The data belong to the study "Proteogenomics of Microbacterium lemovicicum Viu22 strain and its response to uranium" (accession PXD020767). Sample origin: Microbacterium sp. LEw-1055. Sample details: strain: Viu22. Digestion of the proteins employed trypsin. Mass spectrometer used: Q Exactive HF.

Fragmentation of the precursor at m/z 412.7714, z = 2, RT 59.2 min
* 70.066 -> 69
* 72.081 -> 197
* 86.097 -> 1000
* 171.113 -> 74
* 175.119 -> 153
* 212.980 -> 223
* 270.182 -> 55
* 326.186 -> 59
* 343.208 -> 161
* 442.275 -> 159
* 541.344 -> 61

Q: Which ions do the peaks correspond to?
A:
  175.12 y1+
  343.21 y3+
  442.28 y4+
  541.34 y5+
  171.11 b2+
  326.19 y3-NH3+
  270.18 internal-GLV
  70.07 imm. P
  72.08 imm. V
  86.10 imm. L/I

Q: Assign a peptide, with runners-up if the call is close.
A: {"LGLVVPAR": "high"}

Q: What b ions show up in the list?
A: b2.

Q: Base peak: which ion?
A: The ion observed at m/z 86.097 is imm. L/I. It represents the immonium ion of leucine or isoleucine.

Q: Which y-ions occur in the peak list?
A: y1, y3, y4 and y5.